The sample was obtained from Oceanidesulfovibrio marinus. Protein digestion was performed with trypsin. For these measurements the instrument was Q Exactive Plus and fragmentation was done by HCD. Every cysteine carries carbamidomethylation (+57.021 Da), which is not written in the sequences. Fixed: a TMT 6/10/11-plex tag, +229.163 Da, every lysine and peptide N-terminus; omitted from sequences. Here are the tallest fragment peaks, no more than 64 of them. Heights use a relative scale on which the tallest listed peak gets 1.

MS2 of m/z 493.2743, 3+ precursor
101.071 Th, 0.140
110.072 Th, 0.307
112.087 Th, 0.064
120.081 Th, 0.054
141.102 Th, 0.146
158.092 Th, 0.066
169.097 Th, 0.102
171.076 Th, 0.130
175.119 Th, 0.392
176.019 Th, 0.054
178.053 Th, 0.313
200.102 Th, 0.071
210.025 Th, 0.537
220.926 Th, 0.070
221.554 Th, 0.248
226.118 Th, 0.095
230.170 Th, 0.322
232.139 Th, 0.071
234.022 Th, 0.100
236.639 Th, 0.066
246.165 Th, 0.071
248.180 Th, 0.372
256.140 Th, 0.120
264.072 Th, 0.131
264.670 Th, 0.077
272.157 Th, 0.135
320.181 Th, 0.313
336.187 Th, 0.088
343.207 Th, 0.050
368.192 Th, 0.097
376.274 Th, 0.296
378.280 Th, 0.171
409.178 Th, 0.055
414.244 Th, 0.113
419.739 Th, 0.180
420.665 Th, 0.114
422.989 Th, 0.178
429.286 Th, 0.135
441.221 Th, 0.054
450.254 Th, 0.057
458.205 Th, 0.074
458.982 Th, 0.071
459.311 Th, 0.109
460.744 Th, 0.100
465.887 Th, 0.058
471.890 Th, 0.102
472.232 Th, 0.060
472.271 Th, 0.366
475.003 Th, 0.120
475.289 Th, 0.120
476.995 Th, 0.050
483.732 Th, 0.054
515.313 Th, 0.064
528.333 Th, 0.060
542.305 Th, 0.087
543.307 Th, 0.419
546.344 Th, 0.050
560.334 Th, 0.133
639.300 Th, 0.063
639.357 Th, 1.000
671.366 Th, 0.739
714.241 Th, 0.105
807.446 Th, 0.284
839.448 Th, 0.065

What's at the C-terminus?
The residue is arginine (R).

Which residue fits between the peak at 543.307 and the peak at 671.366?
Difference 128.059, in line with glutamine (Q) (residue mass 128.059).

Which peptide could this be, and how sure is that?
QGGAQPAPQAAPR
Posterior probability: 99%

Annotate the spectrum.
175.119 → y1
343.207 → y3
414.244 → y4
542.305 → y5
639.357 → y6
320.181 → y6 2+
807.446 → y8
336.187 → y10 3+
472.271 → b3
543.307 → b4
671.366 → b5
839.448 → b7
158.092 → y1-NH3
515.313 → a4
368.192 → internal AQPA
101.071 → Imm-Q
112.087 → Imm-R-NH3
230.170 → cleaved tag